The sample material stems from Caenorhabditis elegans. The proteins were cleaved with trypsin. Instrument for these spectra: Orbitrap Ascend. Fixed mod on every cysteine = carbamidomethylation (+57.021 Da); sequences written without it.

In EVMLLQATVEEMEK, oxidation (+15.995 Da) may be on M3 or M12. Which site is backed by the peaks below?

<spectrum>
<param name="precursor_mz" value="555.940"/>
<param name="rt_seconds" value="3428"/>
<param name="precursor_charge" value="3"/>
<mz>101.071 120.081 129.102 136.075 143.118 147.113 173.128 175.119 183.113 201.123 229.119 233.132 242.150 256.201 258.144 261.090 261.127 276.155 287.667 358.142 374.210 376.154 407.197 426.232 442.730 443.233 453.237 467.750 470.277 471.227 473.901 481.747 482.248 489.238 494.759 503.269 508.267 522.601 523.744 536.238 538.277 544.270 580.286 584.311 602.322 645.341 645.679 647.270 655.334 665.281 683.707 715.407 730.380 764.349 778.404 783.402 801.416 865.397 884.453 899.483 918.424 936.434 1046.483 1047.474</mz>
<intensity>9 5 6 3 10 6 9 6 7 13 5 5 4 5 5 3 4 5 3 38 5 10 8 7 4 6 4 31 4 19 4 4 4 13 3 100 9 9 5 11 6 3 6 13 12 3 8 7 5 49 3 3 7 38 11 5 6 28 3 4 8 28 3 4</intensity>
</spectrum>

On the basis of y5 at 665.281, y6 at 764.349 and y7 at 865.397, the site that fits is M3, not M12. The residue carrying it is M3: EVM(ox)LLQATVEEMEK.

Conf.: 0.99
Interpreted peaks: {"Q immonium": 101.071, "y1-H2O": 129.102, "y1": 147.113, "a2": 201.123, "b2": 229.119, "internal M(ox)L-CO": 233.132, "internal LQ": 242.150, "y2-H2O": 258.144, "internal EM": 261.090, "internal M(ox)L": 261.127, "y2": 276.155, "b3-H2O": 358.142, "internal M(ox)LL": 374.210, "b3": 376.154, "y3": 407.197, "b4-H2O": 471.227, "b4": 489.238, "y9-H2O^2+": 523.744, "y4": 536.238, "y10-H2O^2+": 580.286, "b5-H2O": 584.311, "b5": 602.322, "y5-H2O": 647.270, "y5": 665.281, "b6": 730.380, "y6": 764.349, "b7-H2O": 783.402, "b7": 801.416, "y7": 865.397, "b8-H2O": 884.453, "y8-H2O": 918.424, "y8": 936.434, "y9-H2O": 1046.483, "y9-NH3": 1047.474}